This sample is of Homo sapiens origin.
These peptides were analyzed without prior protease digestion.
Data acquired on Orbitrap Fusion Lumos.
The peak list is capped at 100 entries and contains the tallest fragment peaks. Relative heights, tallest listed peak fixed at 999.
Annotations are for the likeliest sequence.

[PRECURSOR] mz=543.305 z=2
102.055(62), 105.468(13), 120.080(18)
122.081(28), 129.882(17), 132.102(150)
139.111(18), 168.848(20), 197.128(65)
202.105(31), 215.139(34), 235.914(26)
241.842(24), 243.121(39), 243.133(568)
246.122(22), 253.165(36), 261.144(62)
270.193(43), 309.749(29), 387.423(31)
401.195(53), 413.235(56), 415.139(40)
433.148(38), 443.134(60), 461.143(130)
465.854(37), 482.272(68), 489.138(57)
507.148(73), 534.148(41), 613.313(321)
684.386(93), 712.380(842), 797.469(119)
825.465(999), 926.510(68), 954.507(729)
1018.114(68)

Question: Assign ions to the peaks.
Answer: 825.465 (b7) | 712.380 (b6) | 954.507 (b8) | 243.133 (y2-H2O) | 613.313 (b5) | 132.102 (y1) | 797.469 (a7) | 684.386 (a6) | 482.272 (b4) | 926.510 (a8) | 102.055 (E immonium) | 261.144 (y2) | 413.235 (b7++) | 270.193 (b2) | 253.165 (b2-NH3)

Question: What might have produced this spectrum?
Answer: LRPDMVLEL
Certainty: very strong, 99%

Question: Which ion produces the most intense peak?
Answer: m/z 825.465 is b7: the first 7 residues (LRPDMVL), charge 1+.

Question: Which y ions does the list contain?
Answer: y1 and y2.

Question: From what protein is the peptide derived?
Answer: Clathrin heavy chain 2 (CLTCL1, P53675), residues 1577 to 1585.